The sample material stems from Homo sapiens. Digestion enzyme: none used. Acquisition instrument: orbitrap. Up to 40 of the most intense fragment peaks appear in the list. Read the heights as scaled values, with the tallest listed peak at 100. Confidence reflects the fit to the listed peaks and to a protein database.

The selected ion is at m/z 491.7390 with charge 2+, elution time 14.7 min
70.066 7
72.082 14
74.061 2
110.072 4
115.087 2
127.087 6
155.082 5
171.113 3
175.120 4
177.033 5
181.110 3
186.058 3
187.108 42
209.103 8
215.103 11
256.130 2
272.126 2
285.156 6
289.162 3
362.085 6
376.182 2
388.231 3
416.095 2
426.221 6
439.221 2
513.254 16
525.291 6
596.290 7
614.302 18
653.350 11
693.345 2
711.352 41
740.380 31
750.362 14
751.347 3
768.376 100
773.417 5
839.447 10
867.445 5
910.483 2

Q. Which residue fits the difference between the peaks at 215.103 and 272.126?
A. A residue mass of 57.021, that of glycine (G), matches the observed gap of 57.023.

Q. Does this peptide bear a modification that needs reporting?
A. No reportable modification.

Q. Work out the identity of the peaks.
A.
175.120	y_1
289.162	y_2
426.221	y_3
513.254	y_4
614.302	y_5
711.352	y_6
768.376	y_7
867.445	y_8
215.103	b_2
272.126	b_3
596.290	y_5-H2O
693.345	y_6-H2O
750.362	y_7-H2O
751.347	y_7-NH3
376.182	y_7-NH3²⁺
187.108	a_2
127.087	GP-CO internal
155.082	GP internal
256.130	GPT internal
70.066	immonium P
72.082	immonium V
74.061	immonium T
110.072	immonium H

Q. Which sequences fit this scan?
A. {"DVGPTSHNR": "99%"}

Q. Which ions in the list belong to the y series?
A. y1, y2, y3, y4, y5, y6, y7 and y8.

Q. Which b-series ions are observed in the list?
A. b2 and b3.

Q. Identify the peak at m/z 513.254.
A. The peak at m/z 513.254 belongs to y_4, i.e. the last 4 residues (SHNR), charge 1+.